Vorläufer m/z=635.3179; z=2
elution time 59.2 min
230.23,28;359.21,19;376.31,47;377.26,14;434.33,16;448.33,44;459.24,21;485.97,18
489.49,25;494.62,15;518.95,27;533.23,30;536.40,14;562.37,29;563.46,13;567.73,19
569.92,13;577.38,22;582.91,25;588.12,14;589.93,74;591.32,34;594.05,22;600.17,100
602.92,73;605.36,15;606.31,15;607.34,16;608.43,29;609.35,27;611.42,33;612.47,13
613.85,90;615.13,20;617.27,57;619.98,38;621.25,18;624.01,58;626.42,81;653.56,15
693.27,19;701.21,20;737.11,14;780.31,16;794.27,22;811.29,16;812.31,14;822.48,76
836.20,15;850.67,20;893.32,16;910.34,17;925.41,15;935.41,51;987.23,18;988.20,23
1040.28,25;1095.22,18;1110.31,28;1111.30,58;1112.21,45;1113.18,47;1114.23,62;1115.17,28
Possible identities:
1) (tmt)-GFVC(cam)ELC(cam)R (90%)
Mods: a TMT 6/10/11-plex tag on the N-terminus, carbamidomethylation on C4 and carbamidomethylation on C7
Share of listed intensity explained: 19%
Protein match: Differentially expressed in FDCP 8 homolog (DEF8, Q6ZN54)
Position in protein: 448-455
Measured neutral mass: 1268.621 Da
Residues whose order the peaks leave open: G1-F2, C7-R8
What each peak is:
- 626.42: prec-H2O^2+
- 822.48: b5
- 935.41: b6
- 448.33: y3
- 533.23: b3
- 577.38: y4
- 693.27: b4
- 434.33: b2
- 836.20: y6
- 737.11: y5

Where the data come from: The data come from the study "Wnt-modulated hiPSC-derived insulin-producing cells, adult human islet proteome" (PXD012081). Species: Homo sapiens. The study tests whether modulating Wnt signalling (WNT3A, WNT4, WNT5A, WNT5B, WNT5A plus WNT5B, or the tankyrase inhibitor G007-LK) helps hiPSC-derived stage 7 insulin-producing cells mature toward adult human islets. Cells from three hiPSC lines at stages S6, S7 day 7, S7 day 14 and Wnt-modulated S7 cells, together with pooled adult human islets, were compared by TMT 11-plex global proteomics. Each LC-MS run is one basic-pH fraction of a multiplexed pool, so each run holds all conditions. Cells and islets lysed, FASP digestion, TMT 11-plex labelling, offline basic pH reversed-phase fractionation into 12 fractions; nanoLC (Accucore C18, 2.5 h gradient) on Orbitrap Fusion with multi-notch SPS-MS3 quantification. Sample conditions: run type: fraction series; material: hiPSC-derived pancreatic endocrine cells and adult pancreatic islets (mixed in TMT pool); extract: basic pH reversed-phase peptide fraction. Digestion enzyme: trypsin. Setup: Orbitrap Fusion, CID. Fragment tolerance: 0.5 m/z.